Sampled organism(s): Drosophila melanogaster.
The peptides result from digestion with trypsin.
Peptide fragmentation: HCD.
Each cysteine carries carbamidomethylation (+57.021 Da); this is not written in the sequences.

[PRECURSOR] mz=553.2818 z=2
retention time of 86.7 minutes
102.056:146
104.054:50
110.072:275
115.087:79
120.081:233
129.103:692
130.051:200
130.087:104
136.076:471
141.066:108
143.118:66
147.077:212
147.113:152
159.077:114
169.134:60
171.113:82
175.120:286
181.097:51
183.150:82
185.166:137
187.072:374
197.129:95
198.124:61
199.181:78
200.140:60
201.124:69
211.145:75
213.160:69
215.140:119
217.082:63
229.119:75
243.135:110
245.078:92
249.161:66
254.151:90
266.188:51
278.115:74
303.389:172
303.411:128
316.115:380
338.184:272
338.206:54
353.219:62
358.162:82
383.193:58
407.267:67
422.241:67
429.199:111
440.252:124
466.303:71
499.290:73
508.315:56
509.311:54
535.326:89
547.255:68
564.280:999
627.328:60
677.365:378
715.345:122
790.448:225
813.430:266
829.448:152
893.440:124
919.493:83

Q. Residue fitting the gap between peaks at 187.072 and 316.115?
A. Peak-to-peak difference 129.043; matches glutamate (E), residue mass 129.043.

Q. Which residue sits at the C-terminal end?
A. Arginine, i.e. R.

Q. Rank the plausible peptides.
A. ADELLPEYR
Confidence in the match: 99%

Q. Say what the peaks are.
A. 102.056 (imm E) | 136.076 (imm Y) | 159.077 (a2) | 175.120 (y1) | 187.072 (b2) | 316.115 (b3) | 338.184 (y2) | 358.162 (DEL internal) | 429.199 (b4) | 547.255 (y4-NH3) | 564.280 (y4) | 677.365 (y5) | 790.448 (y6) | 919.493 (y7)

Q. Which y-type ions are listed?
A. y1, y2, y4, y5, y6 and y7.

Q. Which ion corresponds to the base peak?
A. The signal at m/z 564.280 corresponds to y4, namely the last 4 residues (PEYR), charge 1+.